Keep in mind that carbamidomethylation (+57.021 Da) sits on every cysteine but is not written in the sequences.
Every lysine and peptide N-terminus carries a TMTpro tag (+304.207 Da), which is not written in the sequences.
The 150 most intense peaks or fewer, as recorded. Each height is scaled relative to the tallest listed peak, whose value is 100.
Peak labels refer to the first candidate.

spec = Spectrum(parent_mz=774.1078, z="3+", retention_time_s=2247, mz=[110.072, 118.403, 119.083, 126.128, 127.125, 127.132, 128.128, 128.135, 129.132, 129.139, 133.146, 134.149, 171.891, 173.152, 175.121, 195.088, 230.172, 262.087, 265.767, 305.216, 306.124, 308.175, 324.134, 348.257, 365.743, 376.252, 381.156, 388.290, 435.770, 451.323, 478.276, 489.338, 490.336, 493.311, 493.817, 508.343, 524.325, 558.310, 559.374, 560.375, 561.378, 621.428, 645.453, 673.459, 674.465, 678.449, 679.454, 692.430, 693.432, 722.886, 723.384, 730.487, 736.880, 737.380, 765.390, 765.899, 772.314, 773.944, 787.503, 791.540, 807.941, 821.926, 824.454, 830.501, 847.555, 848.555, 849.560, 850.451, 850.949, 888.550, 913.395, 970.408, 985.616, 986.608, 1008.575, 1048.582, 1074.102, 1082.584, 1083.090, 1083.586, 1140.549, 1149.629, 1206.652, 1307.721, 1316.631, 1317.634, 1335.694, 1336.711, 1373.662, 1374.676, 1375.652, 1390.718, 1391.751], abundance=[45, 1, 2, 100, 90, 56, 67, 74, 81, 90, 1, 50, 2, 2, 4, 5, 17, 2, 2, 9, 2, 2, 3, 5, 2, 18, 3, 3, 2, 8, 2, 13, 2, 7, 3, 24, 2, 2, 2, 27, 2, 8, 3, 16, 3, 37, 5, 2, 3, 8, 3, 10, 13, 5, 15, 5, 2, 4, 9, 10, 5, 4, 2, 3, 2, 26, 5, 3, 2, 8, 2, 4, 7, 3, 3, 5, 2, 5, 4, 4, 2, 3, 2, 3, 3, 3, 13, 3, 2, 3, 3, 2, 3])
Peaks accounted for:
y1 +K	451.32
y2 +G	508.34
y3 +L	621.43
y4 +G	678.45
y5 +I	791.54
y6 +G	848.56
y7 +H	985.62
y7^2	493.31
b1 +A	376.25
b2 +L	489.34
b3 +A	560.38
b4 +L	673.46
b5 +G	730.49
b6 +G	787.50
b7 +T	888.55
b8 +C	1048.58
b9 +T	1149.63
b10 +G	1206.65
b11 +E	1335.69
b12^2 +H	736.88
b13^2 +G	765.39
b14^2 +I	821.93
b15^2 +G	850.45
y2-H2O	490.34
a1	348.26
internal HG	195.09
internal TC	262.09
internal GEH-H2O	306.12
internal HGI	308.18
internal GEH	324.13
internal GEHG	381.16
imm(H)	110.07
whole tag	305.22
reporter	126.13
reporter	127.13
reporter	127.13
reporter	128.13
reporter	128.14
reporter	129.13
reporter	129.14
reporter	133.15
reporter	134.15
y7^2 iso1	493.82
b3 iso1	561.38
b4 iso1	674.47
y4 iso1	679.45
b12^2 iso1	737.38
b13^2 iso1	765.90
y6 iso1	849.56
b15^2 iso1	850.95
ID: ALALGGTCTGEHGIGLGK
Confidence in the match: 0.99
Mods: only the fixed ones | Error: +6.4 ppm | Explained intensity: 88% | Bond coverage: 17 of 17 | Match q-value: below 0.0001 | From protein: Probable D-lactate dehydrogenase, mitochondrial (Ldhd, Q7TNG8) | Position in protein: 432-449 | Protein's organism: Mus musculus

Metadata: This sample is of Mus musculus origin. Experimental condition: material: medial prefrontal cortex. The protease here was trypsin. MS/MS acquired on Orbitrap Fusion Lumos.